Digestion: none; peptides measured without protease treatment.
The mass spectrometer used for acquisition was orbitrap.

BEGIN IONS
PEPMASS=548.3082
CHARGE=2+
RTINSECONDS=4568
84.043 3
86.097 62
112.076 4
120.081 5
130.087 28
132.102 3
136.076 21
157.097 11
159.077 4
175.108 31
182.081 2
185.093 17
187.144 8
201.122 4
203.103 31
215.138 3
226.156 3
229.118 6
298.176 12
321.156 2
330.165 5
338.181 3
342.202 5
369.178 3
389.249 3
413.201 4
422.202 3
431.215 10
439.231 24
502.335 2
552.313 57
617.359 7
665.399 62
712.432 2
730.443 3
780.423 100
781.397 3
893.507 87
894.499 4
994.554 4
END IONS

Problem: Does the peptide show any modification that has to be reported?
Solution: No.

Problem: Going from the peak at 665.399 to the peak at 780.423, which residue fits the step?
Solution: Here the gap is 115.024, a match for aspartate (D) with its residue mass of 115.027.

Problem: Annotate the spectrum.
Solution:
182.081	y1+ +Y
338.181	y2+ +R
439.231	y3+ +T
552.313	y4+ +I
665.399	y5+ +I
780.423	y6+ +D
893.507	y7+ +L
994.554	y8+ +T
203.103	b2+ +TT
431.215	b4+ +LD
321.156	y2-NH3+
422.202	y3-NH3+
185.093	b2-H2O+
298.176	b3-H2O+
413.201	b4-H2O+
175.108	a2+
187.144	int TL-CO
201.122	int LD-CO
215.138	int TL
229.118	int LD
330.165	int TLD
342.202	int LDI
86.097	immonium L/I
136.076	immonium Y

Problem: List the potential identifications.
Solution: TTLDIITRY
Match confidence: 99%

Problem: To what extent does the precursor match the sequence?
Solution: +4.3 ppm, based on a calculated m/z of 548.3059.

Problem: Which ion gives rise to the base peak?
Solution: Peak m/z 780.423 -> y6+: the last 6 residues (DIITRY), charge 1+.

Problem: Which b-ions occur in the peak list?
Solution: b2 and b4.

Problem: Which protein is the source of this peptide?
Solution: Lon protease homolog 2, peroxisomal (LONP2, Q86WA8), residues 547 to 555.